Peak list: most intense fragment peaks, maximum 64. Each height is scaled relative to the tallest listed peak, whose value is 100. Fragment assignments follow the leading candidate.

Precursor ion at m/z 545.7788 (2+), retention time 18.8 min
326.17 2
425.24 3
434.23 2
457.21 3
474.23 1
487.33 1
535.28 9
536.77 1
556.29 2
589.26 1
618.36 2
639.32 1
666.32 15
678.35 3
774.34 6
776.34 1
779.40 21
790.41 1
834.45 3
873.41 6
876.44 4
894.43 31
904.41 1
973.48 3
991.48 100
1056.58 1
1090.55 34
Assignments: 991.48 -> y9, 1090.55 -> precursor, 894.43 -> y8, 779.40 -> y7, 666.32 -> y6, 535.28 -> y5, 873.41 -> b8, 457.21 -> internal PDLM, 973.48 -> y9-18, 425.24 -> b4, 326.17 -> internal PDL, 434.23 -> y4, 536.77 -> precursor-18^2+, 639.32 -> b6-18
Ranked matches:
1. VPDLMTTDAK - 99%
PTMs: none
Precursor mass error: +5.0 ppm
Cleavages seen: 7 of 9
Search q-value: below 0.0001
Measured neutral mass: 1089.543 Da
Stretches of unproven order: T7-D8, A9-K10

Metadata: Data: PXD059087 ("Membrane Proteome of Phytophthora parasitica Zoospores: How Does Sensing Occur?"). Species: Phytophthora nicotianae. Flagella and cell bodies separated, membrane proteins enriched (Mem-PER kit), SDS-PAGE gel bands trypsin-digested, C18 desalted; nanoElute C18 Aurora column, timsTOF Pro, positive DDA-PASEF, PEAKS label-free quantification. Sample details: material: zoospore flagella membrane fraction; time: zoospore stage; medium: V8 liquid medium, then 2% water agar for 7 days, zoospores released in water; extract: membrane-enriched (Mem-PER), SDS-PAGE gel band in-gel tryptic digest. The proteins underwent trypsin digestion. Instrument = timsTOF Pro.